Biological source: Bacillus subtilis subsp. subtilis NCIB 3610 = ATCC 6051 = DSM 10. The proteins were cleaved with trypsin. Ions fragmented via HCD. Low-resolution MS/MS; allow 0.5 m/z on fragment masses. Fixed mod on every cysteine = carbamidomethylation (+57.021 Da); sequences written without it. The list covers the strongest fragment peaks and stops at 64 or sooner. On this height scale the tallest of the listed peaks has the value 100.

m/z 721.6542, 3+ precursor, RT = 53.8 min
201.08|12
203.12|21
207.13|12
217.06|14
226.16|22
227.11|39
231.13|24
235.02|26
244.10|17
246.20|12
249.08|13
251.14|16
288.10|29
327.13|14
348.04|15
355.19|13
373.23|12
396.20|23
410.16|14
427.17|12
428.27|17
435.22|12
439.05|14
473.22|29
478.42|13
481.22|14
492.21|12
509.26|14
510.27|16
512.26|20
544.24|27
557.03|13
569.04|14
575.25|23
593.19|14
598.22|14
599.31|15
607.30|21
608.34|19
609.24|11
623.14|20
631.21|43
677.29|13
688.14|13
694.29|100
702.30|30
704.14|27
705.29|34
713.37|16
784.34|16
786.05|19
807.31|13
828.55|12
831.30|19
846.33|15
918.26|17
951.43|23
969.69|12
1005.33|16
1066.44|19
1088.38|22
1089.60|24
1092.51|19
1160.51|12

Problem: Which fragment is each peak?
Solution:
mz,ion
203.12,a_2
231.13,b_2
288.10,y_2
327.13,b_3-H2O
435.22,y_3
593.19,b_5
598.22,y_4
784.34,y_5
786.05,y_12 2+
1088.38,y_8

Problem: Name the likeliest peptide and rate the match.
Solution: ETNTM[Oxidation]PQWAGSCWYFLR, 0.99